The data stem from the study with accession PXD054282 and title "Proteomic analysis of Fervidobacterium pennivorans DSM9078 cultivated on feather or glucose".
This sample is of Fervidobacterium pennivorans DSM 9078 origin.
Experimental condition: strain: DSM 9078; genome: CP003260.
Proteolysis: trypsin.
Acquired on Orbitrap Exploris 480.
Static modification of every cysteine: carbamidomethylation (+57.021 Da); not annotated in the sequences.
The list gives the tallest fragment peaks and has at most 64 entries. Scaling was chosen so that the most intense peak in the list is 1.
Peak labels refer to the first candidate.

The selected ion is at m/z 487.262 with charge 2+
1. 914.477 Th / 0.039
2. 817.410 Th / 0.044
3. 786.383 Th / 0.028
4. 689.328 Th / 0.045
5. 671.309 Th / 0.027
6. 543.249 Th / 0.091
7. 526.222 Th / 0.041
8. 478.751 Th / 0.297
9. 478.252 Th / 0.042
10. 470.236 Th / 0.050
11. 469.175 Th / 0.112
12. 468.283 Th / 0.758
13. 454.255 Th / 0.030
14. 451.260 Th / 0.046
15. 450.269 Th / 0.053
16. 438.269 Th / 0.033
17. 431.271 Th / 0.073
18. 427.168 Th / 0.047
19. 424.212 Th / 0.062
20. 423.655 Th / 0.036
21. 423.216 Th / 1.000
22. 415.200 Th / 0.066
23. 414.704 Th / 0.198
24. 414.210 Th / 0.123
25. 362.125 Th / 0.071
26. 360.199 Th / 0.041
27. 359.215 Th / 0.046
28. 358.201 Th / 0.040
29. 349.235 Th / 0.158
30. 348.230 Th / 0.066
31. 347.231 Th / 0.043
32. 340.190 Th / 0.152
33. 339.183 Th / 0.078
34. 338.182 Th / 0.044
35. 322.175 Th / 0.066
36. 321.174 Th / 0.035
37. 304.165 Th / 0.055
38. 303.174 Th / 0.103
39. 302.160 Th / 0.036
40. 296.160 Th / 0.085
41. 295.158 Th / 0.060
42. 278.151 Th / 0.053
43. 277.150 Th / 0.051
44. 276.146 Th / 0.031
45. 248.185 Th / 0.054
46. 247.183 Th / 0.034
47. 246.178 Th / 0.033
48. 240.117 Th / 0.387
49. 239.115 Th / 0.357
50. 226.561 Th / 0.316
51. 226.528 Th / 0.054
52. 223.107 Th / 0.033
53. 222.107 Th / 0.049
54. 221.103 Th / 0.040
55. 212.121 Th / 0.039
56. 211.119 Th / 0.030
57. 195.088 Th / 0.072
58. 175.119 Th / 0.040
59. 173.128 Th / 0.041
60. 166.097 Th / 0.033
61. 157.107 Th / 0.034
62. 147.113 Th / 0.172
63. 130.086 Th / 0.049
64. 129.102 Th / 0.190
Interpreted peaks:
147.113,y1 +K
431.271,y3 +QR
817.410,y6 +QEE
414.210,b3 +RQE
543.249,b4 +E
671.309,b5 +Q
129.102,y1-H2O
130.086,y1-NH3
526.222,b4-NH3
478.252,precursor-H2O++
478.751,precursor-NH3++
Possible identities:
1. RQEEQRK (confidence 90%)
Theoretical neutral mass: 972.5101 Da | Share of listed intensity explained: 17% | Cleavages seen: 5 of 6 | Stretches of unproven order: Q2-E3